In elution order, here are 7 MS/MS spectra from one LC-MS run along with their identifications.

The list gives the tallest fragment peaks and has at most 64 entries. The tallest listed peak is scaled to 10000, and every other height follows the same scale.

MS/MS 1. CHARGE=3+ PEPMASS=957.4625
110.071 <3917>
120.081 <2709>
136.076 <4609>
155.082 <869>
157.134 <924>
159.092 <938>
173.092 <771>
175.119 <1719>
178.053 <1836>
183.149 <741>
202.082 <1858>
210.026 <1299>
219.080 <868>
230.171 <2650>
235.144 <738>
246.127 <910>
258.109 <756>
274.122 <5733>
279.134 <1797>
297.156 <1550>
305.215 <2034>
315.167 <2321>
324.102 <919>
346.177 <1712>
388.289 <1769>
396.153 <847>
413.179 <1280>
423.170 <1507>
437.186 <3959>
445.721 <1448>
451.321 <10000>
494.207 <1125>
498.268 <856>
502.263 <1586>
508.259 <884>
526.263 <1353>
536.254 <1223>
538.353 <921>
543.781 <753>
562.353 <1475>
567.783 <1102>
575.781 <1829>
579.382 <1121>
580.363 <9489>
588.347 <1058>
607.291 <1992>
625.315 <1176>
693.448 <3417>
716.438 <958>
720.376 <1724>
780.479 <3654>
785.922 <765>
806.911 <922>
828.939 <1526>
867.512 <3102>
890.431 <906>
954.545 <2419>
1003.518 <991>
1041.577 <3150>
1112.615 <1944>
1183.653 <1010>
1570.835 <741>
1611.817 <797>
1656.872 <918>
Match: LC[+57.0215]YVALDFEQEM[+15.9949]ATAASSSSLEK[+304.2071]
Assignment confidence: 99%
Share of listed intensity explained: 61%
Annotated peaks:
ion	m/z
y1	451.321
y2	580.363
y3	693.448
y4	780.479
y5	867.512
y6	954.545
y7	1041.577
y8	1112.615
y9	1183.653
b2	274.122
b3	437.186
b4	536.254
b5	607.291
b6	720.376
y2-H2O	562.353
a2	246.127
a4	508.259
int(AT-H2O)	155.082
int(AT)	173.092
int(M[+15.9949]A)	219.080
int(EQ)	258.109
int(ATAA)	315.167
int(C[+57.0215]Y)	324.102
int(C[+57.0215]YV)	423.170
int(C[+57.0215]YVA)	494.207
F immonium	120.081
Y immonium	136.076
intact tag	305.215

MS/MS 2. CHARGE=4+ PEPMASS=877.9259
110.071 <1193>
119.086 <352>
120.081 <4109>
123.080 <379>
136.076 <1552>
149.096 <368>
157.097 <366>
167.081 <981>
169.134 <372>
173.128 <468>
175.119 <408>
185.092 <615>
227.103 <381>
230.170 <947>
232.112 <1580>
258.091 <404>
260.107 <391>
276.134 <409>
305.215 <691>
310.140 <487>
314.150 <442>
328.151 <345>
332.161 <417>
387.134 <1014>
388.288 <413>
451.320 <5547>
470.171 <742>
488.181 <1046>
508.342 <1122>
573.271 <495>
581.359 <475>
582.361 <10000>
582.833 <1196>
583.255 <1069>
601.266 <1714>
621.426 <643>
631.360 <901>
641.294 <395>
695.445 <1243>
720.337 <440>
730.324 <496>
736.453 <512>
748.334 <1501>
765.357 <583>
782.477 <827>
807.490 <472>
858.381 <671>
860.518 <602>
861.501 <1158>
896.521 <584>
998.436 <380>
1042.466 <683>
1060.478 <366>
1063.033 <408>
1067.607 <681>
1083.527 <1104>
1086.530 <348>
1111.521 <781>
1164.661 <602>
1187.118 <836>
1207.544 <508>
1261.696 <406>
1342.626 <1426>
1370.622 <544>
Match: C[+57.0215]PETLFQPSFIGM[+15.9949]ESAGIHETTYNSIMK[+304.2071]
Assignment confidence: 90%
Share of listed intensity explained: 66%
Annotated peaks:
ion	m/z
y1	451.320
y2	582.361
y3	695.445
y4	782.477
y5	896.521
b2	258.091
b3	387.134
b4	488.181
b5	601.266
b6	748.334
b9	1060.478
b10	1207.544
b4-H2O	470.171
b5-H2O	583.255
b6-H2O	730.324
b7-H2O	858.381
b9-H2O	1042.466
a5	573.271
a6	720.337
int(PS-CO)	157.097
int(PS-H2O)	167.081
int(PS)	185.092
int(PE)	227.103
int(FQ)	276.134
int(PET-H2O)	310.140
int(PSF-H2O)	314.150
int(PET)	328.151
int(PSF)	332.161
H immonium	110.071
F immonium	120.081
Y immonium	136.076
intact tag	305.215

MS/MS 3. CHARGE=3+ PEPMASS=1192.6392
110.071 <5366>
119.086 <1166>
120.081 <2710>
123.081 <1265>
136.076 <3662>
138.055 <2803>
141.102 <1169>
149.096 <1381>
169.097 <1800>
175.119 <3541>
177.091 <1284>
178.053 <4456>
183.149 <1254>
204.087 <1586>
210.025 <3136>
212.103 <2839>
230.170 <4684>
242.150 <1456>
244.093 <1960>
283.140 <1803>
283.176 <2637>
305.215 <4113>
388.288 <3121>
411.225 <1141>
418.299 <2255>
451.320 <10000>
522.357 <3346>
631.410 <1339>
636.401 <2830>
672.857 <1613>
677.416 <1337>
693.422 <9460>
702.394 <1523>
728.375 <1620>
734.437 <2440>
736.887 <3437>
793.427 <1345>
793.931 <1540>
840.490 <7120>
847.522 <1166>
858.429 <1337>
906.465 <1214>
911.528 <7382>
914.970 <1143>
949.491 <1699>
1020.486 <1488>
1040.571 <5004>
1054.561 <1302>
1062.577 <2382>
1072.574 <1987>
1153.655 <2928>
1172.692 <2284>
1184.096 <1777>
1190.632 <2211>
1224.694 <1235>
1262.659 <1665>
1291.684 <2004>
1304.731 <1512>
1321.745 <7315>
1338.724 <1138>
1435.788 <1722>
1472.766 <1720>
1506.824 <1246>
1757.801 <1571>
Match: ENPNANK[+304.2071]GTLEDQIIQANPALEAFGNAK[+304.2071]
Assignment confidence: 99%
Share of listed intensity explained: 55%; Protein match: Myosin-6 (Myh6, Q02566)
Annotated peaks:
ion	m/z
y1	451.320
y2	522.357
y3	636.401
y4	693.422
y5	840.490
y6	911.528
y7	1040.571
y8	1153.655
y9	1224.694
y10	1321.745
y11	1435.788
y12	1506.824
b2	244.093
b7	1072.574
b11	1472.766
b11^2	736.887
b13^2	858.429
b14^2	914.970
b7-H2O	1054.561
b11-NH3^2	728.375
b14-NH3^2	906.465
int(PA-CO)	141.102
int(PA)	169.097
int(NP)	212.103
int(QI)	242.150
int(PNA)	283.140
int(PALE)	411.225
F immonium	120.081
intact tag	305.215

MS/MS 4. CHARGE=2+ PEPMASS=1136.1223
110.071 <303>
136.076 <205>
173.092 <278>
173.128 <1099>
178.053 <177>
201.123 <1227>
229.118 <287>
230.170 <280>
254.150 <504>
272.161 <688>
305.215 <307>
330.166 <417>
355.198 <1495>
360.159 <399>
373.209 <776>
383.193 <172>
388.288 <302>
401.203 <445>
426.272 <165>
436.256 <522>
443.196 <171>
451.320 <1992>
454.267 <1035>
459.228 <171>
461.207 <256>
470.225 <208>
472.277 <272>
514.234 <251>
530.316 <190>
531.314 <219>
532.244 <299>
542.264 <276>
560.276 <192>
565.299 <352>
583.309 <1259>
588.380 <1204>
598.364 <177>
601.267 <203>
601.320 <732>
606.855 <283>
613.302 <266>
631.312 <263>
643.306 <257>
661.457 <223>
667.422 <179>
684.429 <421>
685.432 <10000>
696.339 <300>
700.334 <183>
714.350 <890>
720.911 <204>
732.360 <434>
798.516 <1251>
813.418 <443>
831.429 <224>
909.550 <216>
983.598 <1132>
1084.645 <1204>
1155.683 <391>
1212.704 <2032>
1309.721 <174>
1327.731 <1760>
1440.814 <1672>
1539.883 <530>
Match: SIATVEMVIDGATGQLPHK[+304.2071]
Assignment confidence: 99%
Share of listed intensity explained: 86%; Protein match: Titin (Ttn, A2ASS6)
Annotated peaks:
ion	m/z
y1	451.320
y2	588.380
y3	685.432
y4	798.516
y6	983.598
y7	1084.645
y8	1155.683
y9	1212.704
y9^2	606.855
y10	1327.731
y11	1440.814
y11^2	720.911
y12	1539.883
b2	201.123
b3	272.161
b4	373.209
b5	472.277
b6	601.320
b7	732.360
b8	831.429
y3-H2O	667.422
y5-NH3	909.550
y10-H2O	1309.721
b3-H2O	254.150
b4-H2O	355.198
b5-H2O	454.267
b6-H2O	583.309
b7-H2O	714.350
b8-H2O	813.418
a2	173.128
int(AT)	173.092
int(VE)	229.118
int(TVE)	330.166
int(VEM)	360.159
int(ATVE)	401.203
int(VEMV)	459.228
int(TVEM)	461.207
H immonium	110.071
intact tag	305.215

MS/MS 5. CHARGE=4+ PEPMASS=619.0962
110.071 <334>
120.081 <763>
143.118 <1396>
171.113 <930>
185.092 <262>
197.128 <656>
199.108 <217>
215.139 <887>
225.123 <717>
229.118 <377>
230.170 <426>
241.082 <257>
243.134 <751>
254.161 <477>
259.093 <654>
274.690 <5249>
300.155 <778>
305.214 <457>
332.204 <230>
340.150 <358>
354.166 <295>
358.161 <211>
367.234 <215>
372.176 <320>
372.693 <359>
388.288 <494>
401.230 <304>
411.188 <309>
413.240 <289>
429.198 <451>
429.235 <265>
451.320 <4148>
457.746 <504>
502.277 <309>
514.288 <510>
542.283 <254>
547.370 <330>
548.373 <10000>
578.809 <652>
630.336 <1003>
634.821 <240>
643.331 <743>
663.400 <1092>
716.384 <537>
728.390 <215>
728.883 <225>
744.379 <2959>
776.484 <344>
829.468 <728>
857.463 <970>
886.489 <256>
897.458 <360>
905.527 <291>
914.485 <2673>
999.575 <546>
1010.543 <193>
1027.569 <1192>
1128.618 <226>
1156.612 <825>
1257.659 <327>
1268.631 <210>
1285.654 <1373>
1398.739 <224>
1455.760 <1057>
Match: RPFTQNLGLEELGIELDPK[+304.2071]
Assignment confidence: 99%
Share of listed intensity explained: 93%; Protein match: Dihydrolipoyl dehydrogenase, mitochondrial (Dld, O08749)
Annotated peaks:
ion	m/z
y1	451.320
y2	548.373
y2^2	274.690
y3	663.400
y3^2	332.204
y4	776.484
y5	905.527
b2	254.161
b3	401.230
b4	502.277
b5	630.336
b6	744.379
b6^2	372.693
b7	857.463
b7^2	429.235
b8	914.485
b8^2	457.746
b9	1027.569
b9^2	514.288
b10	1156.612
b10^2	578.809
b11	1285.654
b11^2	643.331
b12	1398.739
b13	1455.760
b13^2	728.390
b8-NH3	897.458
b9-NH3	1010.543
b11-NH3	1268.631
b11-NH3^2	634.821
a6	716.384
a7	829.468
a8	886.489
a9	999.575
a10	1128.618
a11	1257.659
int(LG-CO)	143.118
int(LG)	171.113
int(LE-CO)	215.139
int(LE-H2O)	225.123
int(LD)	229.118
int(EE-H2O)	241.082
int(LE)	243.134
int(EE)	259.093
int(GLE)	300.155
int(ELD-H2O)	340.150
int(LEE-H2O)	354.166
int(ELD)	358.161
int(LEE)	372.176
int(LGLE)	413.240
int(GLEE)	429.198
F immonium	120.081
intact tag	305.214

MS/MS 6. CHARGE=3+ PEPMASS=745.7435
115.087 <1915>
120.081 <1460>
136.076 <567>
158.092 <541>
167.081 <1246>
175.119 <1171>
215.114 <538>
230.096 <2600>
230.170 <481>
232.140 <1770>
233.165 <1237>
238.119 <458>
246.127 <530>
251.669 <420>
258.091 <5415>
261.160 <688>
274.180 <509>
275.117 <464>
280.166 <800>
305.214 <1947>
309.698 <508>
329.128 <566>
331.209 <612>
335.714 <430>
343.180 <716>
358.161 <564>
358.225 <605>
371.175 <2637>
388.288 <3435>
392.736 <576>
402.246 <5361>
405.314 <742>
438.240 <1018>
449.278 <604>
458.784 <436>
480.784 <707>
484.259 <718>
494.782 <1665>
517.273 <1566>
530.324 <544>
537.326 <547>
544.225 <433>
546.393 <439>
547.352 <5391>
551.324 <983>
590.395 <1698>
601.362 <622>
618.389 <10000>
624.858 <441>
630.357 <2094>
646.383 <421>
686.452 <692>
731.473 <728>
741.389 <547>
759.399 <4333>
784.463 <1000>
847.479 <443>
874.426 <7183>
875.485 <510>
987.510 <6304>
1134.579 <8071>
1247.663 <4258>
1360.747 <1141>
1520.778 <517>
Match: [+304.2071]-KNAPC[+57.0215]ILFIDEIDAVGR
Assignment confidence: 90%
Lower-ranked matches: K[+304.2071]NAPC[+57.0215]ILFIDEIDAVGR - 10%
These differ only in where the modification sits.
Share of listed intensity explained: 82%; Protein match: Mitochondrial inner membrane m-AAA protease component AFG3L2 (Afg3l2, Q8JZQ2)
Annotated peaks (top candidate):
ion	m/z
y1	175.119
y2	232.140
y3	331.209
y4	402.246
y5	517.273
y6	630.357
y7	759.399
y8	874.426
y9	987.510
y10	1134.579
y11	1247.663
y12	1360.747
y13	1520.778
b2	547.352
b2^2	274.180
b3	618.389
b3^2	309.698
b4^2	358.225
b5^2	438.240
b6^2	494.782
b7^2	551.324
b8^2	624.858
y1-NH3	158.092
y2-NH3	215.114
y7-H2O	741.389
b2-NH3	530.324
b3-NH3	601.362
a1	405.314
a3	590.395
int(PC[+57.0215]-CO)	230.096
int(LF-CO)	233.165
int(PC[+57.0215])	258.091
int(LF)	261.160
int(APC[+57.0215])	329.128
int(IDE)	358.161
int(PC[+57.0215]I)	371.175
int(PC[+57.0215]IL)	484.259
F immonium	120.081
intact tag	305.214

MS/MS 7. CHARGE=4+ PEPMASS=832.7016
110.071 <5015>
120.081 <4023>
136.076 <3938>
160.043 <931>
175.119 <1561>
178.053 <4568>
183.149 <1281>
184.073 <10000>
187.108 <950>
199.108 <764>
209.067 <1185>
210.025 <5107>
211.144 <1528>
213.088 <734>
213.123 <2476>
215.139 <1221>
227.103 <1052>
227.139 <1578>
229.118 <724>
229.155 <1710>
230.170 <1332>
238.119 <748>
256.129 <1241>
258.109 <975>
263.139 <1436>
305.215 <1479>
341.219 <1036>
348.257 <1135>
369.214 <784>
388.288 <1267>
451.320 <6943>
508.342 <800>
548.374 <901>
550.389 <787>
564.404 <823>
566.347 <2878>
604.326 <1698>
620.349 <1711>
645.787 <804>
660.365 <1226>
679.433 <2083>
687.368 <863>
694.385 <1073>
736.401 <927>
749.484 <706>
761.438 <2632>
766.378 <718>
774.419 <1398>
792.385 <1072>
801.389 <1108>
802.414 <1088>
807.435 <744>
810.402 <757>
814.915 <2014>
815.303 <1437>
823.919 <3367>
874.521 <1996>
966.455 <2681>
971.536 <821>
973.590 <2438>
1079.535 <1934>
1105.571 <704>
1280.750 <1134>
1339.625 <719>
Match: HLEGLSEEAIMELNLPTGIPIVYELDK[+304.2071]
Assignment confidence: 90%
Share of listed intensity explained: 30%; Protein match: Phosphoglycerate mutase 1 (Pgam1, Q9DBJ1)
Annotated peaks:
ion	m/z
y1	451.320
y2	566.347
y3	679.433
y5	971.536
y8	1280.750
b7	766.378
b9	966.455
b10	1079.535
b12	1339.625
int(PTG-H2O)	238.119
int(PTG)	256.129
int(LNL)	341.219
int(LPTG)	369.214
H immonium	110.071
Y immonium	136.076
intact tag	305.215

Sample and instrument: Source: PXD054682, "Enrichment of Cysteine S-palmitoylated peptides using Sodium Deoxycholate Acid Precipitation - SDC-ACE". Organisms in this study: Acyrthosiphon pisum and Mus musculus. The study introduces SDC-ACE, an enrichment method for S-palmitoylated peptides based on their co-precipitation with sodium deoxycholate under acidic conditions. It is applied to mouse brain, to six mouse tissues compared by TMTpro labelling, and to brains of diabetic db/db mice versus wild type. Sample conditions: material: tissue membrane protein fraction (pooled TMT mix of six tissues); tmt channels: kidney, heart, brain, liver, brown adipose tissue, white adipose tissue (2 replicates each), tissue mixture; extract: SDC-ACE enriched de-palmitoylated peptides; method: TMTpro labelling, high pH RP fractionation, Orbitrap Exploris 480, HCD; fraction: high pH fraction 05. For digestion, trypsin was used. The technique used to fragment the peptides was HCD.